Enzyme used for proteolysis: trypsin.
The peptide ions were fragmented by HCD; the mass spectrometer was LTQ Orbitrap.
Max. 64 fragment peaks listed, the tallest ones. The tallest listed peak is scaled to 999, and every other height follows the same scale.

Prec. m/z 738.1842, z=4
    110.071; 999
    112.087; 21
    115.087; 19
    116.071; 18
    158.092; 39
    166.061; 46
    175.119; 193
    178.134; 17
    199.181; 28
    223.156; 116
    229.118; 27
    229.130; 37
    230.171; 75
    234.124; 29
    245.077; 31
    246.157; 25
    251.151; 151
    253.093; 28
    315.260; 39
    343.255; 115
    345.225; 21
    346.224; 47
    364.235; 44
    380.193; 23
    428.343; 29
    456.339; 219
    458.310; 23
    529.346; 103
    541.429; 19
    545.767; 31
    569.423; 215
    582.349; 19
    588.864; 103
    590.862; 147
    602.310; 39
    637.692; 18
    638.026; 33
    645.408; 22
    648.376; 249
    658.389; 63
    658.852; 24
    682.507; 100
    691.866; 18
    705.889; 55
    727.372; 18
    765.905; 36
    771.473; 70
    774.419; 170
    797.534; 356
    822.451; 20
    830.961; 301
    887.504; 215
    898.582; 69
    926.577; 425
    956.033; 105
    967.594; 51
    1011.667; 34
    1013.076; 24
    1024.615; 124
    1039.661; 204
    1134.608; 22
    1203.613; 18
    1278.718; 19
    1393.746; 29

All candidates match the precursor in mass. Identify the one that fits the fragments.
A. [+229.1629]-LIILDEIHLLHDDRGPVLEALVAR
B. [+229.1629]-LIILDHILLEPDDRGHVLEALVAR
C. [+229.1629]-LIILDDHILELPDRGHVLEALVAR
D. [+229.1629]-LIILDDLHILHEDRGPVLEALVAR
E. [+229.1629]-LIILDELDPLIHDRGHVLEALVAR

Pick A, [+229.1629]-LIILDEIHLLHDDRGPVLEALVAR. Matching the b and y ions to the spectrum gives 27 for A, 15 for B, 14 for C, 17 for D and 18 for E.

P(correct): 99%
Assigned peaks:
ion	m/z
immonium H	110.071
immonium R-NH3	112.087
y1-NH3	158.092
y1	175.119
internal IH-CO	223.156
internal LD	229.118
y2-NH3	229.130
tag ion	230.171
internal DE	245.077
y2	246.157
internal IH	251.151
internal HD	253.093
a1	315.260
b1	343.255
y3	345.225
internal IHL	364.235
internal EIH	380.193
a2	428.343
b2	456.339
y4	458.310
y5	529.346
a3	541.429
b3	569.423
y11-NH3++	582.349
b8++	588.864
y11++	590.862
y17+++	637.692
y17+++ isotope	638.026
b9++	645.408
y12++	648.376
y6	658.389
b4	682.507
y13++	705.889
y14-NH3++	765.905
y7	771.473
y14++	774.419
b5	797.534
y15-NH3++	822.451
y15++	830.961
y16++	887.504
a6	898.582
b6	926.577
y17++	956.033
y9	967.594
a7	1011.667
y10	1024.615
b7	1039.661
y20++	1134.608
y12-NH3	1278.718
y13-NH3	1393.746